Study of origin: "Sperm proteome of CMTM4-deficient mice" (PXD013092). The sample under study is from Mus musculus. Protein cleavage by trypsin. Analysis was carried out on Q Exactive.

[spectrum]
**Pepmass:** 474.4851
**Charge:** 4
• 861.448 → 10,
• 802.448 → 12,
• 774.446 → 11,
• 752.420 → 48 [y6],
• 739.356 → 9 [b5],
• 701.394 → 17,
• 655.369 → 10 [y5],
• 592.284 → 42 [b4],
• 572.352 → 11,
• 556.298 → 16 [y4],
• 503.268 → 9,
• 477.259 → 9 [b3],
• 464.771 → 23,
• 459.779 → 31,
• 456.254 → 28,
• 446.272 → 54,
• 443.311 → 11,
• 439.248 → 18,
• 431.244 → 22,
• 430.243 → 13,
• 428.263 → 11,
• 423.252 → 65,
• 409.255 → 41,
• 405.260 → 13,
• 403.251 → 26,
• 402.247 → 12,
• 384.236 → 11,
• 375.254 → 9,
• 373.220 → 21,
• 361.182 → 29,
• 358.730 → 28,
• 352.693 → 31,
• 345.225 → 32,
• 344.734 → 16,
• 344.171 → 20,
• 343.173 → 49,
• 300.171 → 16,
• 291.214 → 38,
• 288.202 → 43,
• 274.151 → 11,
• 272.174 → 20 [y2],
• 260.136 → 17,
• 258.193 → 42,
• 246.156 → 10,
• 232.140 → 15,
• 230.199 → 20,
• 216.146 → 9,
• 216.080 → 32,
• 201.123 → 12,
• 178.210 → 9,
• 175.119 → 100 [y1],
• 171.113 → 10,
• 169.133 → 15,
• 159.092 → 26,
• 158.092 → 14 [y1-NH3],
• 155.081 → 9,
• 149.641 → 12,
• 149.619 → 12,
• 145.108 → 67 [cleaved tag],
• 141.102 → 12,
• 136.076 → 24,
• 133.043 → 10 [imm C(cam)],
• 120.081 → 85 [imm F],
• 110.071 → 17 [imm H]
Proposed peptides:
- (itraq4)-QGFDFLC(cam)MPVFHPR, probability 99%
PTMs: an iTRAQ 4-plex tag on the N-terminus and carbamidomethylation on C7; Calculated monoisotopic mass: 1893.9140 Da; Precursor mass error: -1.4 ppm; Intensity explained: 29%; Bonds covered: 8 of 13; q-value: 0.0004; Species: Mus musculus; Order not fixed by the main ion series: Q1-F3, L6-M8, F11-H12